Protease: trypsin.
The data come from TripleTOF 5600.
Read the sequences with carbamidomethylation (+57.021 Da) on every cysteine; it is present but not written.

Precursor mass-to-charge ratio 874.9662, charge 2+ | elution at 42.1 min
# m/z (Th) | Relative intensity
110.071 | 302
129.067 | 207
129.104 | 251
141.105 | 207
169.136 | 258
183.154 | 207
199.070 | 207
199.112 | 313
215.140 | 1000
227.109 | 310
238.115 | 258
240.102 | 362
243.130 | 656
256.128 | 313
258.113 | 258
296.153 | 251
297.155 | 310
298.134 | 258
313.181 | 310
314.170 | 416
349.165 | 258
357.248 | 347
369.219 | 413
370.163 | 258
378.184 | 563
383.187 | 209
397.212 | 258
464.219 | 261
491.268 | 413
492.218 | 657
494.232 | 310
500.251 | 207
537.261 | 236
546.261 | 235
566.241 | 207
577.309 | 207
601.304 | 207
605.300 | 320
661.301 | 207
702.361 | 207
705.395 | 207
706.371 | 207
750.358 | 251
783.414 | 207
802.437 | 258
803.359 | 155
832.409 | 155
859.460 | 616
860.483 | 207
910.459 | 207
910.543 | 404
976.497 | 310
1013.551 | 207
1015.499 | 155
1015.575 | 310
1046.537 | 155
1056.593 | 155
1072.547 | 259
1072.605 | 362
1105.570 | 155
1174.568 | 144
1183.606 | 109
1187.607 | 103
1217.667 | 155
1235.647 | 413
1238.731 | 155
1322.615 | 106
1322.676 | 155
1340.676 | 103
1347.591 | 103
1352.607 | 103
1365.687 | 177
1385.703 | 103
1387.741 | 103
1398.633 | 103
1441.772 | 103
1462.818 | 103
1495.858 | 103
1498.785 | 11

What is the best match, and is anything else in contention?
ELAISYGGVGPTIICAK
Match confidence: 99%

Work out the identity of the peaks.
mz,ion
129.104,y1-H2O
215.140,a2
243.130,b2
256.128,int GPT
314.170,b3
378.184,y3
491.268,y4
705.395,y6
802.437,y7
859.460,y8
1015.575,y10
1235.647,y12
1322.676,y13

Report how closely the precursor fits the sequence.
That is an error of 0.0 ppm, since the calculated m/z is 874.9662.